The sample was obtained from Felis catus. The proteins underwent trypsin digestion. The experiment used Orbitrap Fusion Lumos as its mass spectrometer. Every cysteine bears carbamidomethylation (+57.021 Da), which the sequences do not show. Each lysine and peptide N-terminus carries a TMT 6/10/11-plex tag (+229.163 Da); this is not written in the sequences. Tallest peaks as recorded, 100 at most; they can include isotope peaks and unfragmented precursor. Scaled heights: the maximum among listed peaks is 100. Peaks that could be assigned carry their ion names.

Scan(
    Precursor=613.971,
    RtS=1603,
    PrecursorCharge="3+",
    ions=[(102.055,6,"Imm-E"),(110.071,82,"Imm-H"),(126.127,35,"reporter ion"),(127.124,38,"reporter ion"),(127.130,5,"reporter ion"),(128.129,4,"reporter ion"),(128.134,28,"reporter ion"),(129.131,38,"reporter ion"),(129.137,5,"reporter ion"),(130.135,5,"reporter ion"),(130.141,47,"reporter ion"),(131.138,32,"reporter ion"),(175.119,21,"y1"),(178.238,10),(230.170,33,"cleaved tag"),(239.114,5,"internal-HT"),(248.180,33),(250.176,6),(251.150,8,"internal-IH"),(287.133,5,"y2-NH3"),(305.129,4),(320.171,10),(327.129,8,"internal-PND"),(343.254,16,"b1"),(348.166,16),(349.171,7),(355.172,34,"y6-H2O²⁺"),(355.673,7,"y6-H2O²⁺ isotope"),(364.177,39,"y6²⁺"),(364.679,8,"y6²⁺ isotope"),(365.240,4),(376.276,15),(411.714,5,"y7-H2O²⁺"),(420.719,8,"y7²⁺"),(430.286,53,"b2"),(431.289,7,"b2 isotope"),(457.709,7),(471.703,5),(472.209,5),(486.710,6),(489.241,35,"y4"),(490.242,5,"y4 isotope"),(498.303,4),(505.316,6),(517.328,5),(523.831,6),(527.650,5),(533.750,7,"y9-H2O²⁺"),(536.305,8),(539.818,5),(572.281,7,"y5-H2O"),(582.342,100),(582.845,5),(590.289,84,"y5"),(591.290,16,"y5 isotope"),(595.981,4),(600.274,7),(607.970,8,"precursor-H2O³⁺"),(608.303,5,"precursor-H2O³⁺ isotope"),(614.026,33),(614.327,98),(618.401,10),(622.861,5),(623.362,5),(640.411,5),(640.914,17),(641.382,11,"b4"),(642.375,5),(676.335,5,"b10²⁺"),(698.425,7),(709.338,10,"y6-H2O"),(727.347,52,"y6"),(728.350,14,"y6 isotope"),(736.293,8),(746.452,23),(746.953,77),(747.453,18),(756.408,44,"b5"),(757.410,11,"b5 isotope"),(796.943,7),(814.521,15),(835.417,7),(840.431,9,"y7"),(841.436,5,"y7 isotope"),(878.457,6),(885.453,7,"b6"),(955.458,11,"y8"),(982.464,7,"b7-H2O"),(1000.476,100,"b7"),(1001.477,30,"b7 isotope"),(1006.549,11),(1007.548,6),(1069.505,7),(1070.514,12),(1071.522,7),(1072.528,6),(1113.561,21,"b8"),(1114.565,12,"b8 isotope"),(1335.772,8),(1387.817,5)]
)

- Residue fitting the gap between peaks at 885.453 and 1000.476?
  The gap comes to 115.023. The residue that fits is aspartate (D), residue mass 115.027.

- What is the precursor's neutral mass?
  It comes to 1838.891 Da, via (m/z − 1.00728) × 3.

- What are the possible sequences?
  LSPNDEDIHTANER
Certainty: 99%

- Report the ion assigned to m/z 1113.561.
  The annotation at m/z 1113.561 is b8, which stands for the first 8 residues (LSPNDEDI), charge 1+.

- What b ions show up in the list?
  b1, b2, b4, b5, b6, b7, b8 and b10.

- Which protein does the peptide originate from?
  Argininosuccinate lyase (ASL, A0ABI7XXS6), residues 81 to 94.

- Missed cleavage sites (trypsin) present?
  No missed sites.